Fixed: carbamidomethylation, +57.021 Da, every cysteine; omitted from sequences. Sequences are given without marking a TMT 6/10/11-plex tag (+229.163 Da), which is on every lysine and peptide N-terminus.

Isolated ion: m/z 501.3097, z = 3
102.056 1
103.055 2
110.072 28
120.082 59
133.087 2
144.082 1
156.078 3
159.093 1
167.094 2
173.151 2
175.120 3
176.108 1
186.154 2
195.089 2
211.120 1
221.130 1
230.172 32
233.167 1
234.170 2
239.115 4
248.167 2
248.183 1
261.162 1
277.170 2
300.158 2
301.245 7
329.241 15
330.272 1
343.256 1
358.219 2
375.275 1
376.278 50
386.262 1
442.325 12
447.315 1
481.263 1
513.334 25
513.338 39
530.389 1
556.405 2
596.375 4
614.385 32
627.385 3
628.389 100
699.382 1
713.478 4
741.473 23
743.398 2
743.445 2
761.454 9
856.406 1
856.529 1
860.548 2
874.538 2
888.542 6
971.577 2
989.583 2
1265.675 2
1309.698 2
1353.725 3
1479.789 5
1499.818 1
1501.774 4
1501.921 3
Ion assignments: y1 at 376.278, y2 at 513.334, y3 at 614.385, y4 at 761.454, y5 at 874.538, b1 at 329.241, b2 at 442.325, b4 at 628.389, b5 at 741.473, b6 at 888.542, b7 at 989.583, y3-H2O at 596.375, y4-H2O at 743.445, y5-H2O at 856.529, b7-H2O at 971.577, a1 at 301.245, a5 at 713.478, a6 at 860.548, precursor at 1501.921, TH-CO internal at 211.120, IF-CO internal at 233.167, TH internal at 239.115, IF internal at 261.162, LAD internal at 300.158, imm(H) at 110.072, imm(F) at 120.082, tag ion at 230.172
Peptide candidates:
- VLADIFTHK	99%
Molecular formula: C65[13C]8H118N14[15N]2O17 | Calculated monoisotopic mass: 1500.9070 Da | Explained intensity: 80% | Protein: Metalloprotease TldD (tldD, Q0KCK6) | Precursor neutral mass: 1500.907 Da | Stretches of unproven order: A3-D4

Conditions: The sample was taken from Cupriavidus necator H16. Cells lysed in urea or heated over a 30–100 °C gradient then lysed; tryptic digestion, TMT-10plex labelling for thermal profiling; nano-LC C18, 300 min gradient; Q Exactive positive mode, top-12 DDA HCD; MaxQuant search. Sample conditions: strain: H16; material: cells. Digested with trypsin. Spectra were acquired on Q Exactive. The peak lists were processed by MaxQuant, which moves fragments of known charge to their 1+ m/z.